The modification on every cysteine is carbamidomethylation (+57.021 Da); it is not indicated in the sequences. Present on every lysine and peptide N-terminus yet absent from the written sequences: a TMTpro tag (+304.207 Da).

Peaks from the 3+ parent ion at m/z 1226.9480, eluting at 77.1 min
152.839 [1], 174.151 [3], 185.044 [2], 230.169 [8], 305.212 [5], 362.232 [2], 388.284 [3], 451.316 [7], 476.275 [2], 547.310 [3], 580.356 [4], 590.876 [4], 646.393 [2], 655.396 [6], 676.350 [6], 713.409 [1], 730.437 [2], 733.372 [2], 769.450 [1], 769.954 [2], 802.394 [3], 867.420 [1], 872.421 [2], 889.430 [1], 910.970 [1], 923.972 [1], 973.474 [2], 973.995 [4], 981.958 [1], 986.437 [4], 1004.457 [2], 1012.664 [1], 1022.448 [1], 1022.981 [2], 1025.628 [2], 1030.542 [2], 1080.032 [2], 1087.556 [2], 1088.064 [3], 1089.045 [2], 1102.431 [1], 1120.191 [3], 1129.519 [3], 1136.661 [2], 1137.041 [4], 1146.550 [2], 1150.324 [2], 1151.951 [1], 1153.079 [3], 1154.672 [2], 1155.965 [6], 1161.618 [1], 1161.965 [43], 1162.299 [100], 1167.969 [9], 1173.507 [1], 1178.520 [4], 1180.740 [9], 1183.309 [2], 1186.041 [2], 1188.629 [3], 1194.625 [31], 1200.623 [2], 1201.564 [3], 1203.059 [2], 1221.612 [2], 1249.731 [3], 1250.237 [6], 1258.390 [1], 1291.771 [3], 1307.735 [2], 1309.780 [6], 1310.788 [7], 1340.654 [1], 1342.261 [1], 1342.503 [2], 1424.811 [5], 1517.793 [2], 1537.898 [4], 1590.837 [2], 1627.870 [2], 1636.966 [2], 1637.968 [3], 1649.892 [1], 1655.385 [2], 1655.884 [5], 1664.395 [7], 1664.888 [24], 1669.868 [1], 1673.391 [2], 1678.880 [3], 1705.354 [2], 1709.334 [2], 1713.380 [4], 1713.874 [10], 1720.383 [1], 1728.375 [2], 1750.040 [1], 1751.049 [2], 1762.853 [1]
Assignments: y1 451.316, y2 580.356, y3 1012.664, y5 1180.740, y5++ 590.876, y6 1309.780, y6++ 655.396, y7 1424.811, y8 1537.898, y8++ 769.450, y9 1636.966, y10 1750.040, y12++ 1120.191, b1 362.232, b2 476.275, b3 547.310, b4 676.350, b5 733.372, y6-H2O 1291.771, y6-H2O++ 646.393, y19-H3PO4++ 1517.793, b6-H3PO4 802.394, b10-H3PO4 1342.503, tag ion 305.212, y8++ 13C 769.954, y6 13C 1310.788, y9 13C 1637.968, y10 13C 1751.049
Top candidate: GNAEGS(ph)S(ph)DEEGKLVIDEPAKEK
Match probability: 0.99
Calculated monoisotopic mass: 3677.8585 Da; Matched intensity: 21%; Cleavages seen: 15 of 21; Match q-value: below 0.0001; Protein match: Hepatoma-derived growth factor (HDGF, P51858); Protein positions: 127-148; Species: Homo sapiens; Neutral mass: 3677.822 Da

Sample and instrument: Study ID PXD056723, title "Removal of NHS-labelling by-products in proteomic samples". The study's record names Homo sapiens and Bos taurus. The sample: strain: Expi293; material: cell line tryptic peptides; treatment: pooled quench conditions; extract: phosphopeptide enriched (Zr IMAC); pooled channels: Tris, hydroxylamine, methylamine quench. The proteins had been digested by trypsin. Tandem mass spectra were obtained on Orbitrap Ascend by means of HCD fragmentation.